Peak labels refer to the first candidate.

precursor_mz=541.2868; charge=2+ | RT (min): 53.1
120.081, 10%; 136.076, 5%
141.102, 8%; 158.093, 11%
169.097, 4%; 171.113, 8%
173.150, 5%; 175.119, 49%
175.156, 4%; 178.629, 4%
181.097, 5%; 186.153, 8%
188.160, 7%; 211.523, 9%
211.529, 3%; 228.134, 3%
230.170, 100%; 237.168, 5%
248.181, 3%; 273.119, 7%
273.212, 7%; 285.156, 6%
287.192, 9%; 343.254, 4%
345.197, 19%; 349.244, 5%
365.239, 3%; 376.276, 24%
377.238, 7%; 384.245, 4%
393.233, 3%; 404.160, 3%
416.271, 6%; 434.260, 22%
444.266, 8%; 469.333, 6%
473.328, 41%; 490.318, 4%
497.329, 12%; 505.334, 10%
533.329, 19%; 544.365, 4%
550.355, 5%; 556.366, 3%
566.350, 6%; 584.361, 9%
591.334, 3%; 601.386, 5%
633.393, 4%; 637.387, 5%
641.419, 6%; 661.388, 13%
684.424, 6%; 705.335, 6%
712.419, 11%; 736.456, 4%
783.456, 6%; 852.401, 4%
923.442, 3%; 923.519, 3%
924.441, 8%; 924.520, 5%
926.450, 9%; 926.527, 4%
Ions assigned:
- 175.12: y1
- 705.34: y6
- 377.24: b1
- 434.26: b2
- 533.33: b3
- 661.39: b4
- 158.09: y1-NH3
- 273.12: y2-NH3
- 404.16: y3-NH3
- 349.24: a1
- 505.33: a3
- 633.39: a4
- 285.16: int GVQ
- 120.08: Imm-F
- 230.17: tag ion
Top hit: (tmt)-FGVQMDR - 0.98
Precursor error: +0.1 ppm | Bond coverage: 5 of 6 | Source protein: Src substrate cortactin (Cttn, Q60598) | Protein positions: 125-131 | Protein's organism: Mus musculus | Observed mass: 1080.559 Da

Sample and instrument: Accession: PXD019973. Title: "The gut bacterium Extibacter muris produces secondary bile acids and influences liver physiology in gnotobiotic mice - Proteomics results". Sample organism: Mus musculus. The sample: material: liver. Peptides were generated by digestion with trypsin. Measurements were performed with Q Exactive HF as the instrument.